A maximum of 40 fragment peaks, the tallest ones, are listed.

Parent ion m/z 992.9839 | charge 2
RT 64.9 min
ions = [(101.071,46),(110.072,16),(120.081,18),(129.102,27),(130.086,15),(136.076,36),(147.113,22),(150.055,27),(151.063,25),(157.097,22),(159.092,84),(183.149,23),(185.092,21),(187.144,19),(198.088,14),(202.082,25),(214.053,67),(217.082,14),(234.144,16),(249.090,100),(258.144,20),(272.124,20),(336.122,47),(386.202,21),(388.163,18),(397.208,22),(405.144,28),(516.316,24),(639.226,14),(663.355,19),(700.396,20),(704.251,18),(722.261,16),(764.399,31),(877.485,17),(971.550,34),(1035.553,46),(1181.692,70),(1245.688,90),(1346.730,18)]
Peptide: TM(ox)SSTDTPLGTLTM(ox)LQQK (confidence 99%)
PTMs: oxidation on M2 and oxidation on M14
Elemental formula: C81H141N21O32S2
Explained intensity: 63%
Labelled peaks:
* 101.071 = immonium Q
* 129.102 = y1-H2O
* 130.086 = y1-NH3
* 147.113 = y1
* 185.092 = b2-CH4SO
* 217.082 = TD internal
* 249.090 = b2
* 258.144 = y2-NH3
* 272.124 = b3-CH4SO
* 336.122 = b3
* 386.202 = y3-NH3
* 405.144 = b4-H2O
* 516.316 = y4
* 639.226 = b6
* 663.355 = y5
* 700.396 = y6-CH4SO
* 722.261 = b7-H2O
* 764.399 = y6
* 877.485 = y7
* 971.550 = y9-CH4SO
* 1035.553 = y9
* 1181.692 = y11-CH4SO
* 1245.688 = y11
* 1346.730 = y12

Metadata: The biological material was derived from Drosophila melanogaster. The enzyme used for digestion was trypsin. Which instrument and fragmentation? Q Exactive and HCD.